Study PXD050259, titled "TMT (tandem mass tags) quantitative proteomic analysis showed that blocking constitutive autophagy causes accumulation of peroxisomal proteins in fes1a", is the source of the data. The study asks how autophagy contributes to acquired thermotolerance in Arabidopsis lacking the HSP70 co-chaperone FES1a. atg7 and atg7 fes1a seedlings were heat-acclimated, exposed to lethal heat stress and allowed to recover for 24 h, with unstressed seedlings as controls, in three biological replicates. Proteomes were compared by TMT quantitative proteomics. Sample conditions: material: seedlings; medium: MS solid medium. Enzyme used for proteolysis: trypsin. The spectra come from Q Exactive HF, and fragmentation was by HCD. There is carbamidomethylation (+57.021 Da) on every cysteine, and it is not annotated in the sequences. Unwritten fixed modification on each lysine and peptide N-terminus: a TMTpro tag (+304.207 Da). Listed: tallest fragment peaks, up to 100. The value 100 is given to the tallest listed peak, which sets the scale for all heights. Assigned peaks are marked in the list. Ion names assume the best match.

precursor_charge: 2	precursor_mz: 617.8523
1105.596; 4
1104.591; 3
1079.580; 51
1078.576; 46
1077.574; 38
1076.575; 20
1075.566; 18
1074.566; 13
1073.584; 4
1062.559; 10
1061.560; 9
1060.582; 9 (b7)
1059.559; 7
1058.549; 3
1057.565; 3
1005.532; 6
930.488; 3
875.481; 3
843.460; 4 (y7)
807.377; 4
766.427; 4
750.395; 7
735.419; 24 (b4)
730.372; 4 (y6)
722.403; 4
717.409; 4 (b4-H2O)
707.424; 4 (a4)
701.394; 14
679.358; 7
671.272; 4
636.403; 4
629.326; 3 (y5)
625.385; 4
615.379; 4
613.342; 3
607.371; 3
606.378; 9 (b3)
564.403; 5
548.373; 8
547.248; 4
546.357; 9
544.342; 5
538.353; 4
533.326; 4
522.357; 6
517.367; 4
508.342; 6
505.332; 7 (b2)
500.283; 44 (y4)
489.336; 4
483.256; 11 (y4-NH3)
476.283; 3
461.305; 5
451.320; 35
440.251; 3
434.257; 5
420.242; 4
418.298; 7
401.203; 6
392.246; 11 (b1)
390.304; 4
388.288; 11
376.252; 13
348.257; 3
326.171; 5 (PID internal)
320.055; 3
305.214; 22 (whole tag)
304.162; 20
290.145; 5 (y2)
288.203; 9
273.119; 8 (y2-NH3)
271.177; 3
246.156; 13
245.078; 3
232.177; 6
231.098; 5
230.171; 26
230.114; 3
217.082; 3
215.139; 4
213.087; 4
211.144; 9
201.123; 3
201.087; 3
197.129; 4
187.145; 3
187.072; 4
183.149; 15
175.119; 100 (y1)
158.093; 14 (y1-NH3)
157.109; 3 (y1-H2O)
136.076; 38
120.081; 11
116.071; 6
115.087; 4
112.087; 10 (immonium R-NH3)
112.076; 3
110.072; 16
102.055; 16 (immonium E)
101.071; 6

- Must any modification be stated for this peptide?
  No, nothing to report.

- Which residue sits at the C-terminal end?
  Arginine (R)

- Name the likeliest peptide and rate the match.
  SLTEPIDR (almost certain, 99%)

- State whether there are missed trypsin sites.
  Count: 0.

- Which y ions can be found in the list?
  y1, y2, y4, y5, y6 and y7.

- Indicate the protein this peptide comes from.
  SufE-like protein 2, chloroplastic (SUFE2, Q9FXE3), residues 87 to 94 (other genes whose proteins hold it: 5).